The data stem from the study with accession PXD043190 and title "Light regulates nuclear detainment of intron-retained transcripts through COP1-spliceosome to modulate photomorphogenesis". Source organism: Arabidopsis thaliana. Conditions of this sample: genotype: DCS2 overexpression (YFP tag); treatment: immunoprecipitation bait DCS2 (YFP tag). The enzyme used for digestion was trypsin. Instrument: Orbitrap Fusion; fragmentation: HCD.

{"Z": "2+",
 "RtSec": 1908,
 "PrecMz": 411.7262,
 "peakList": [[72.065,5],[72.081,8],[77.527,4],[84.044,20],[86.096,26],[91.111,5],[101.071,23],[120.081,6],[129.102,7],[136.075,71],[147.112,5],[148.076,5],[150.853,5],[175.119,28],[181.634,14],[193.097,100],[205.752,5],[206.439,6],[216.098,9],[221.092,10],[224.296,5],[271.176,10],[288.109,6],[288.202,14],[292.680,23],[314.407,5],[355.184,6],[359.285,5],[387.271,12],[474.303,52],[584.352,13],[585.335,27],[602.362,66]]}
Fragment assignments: a2 = 193.097, Imm-Y = 136.075, y5 = 602.362, y4 = 474.303, y1 = 175.119, y5-17 = 585.335, Imm-L/I = 86.096, y5-18^2+ = 292.680, Imm-Q = 101.071, Imm-Q-17 = 84.044, y2 = 288.202, y5-18 = 584.352, y3 = 387.271, b2 = 221.092, y2-17 = 271.176, internal-QS = 216.098, Imm-V = 72.081
Possible peptides:
* GYQSVLR (99%)
PTMs: none; Precursor mass error: -2.1 ppm; Explained intensity: 84%; Backbone bonds with an ion: 5 of 6; Observed mass: 821.438 Da; Peptide ends: one end was not made by the enzyme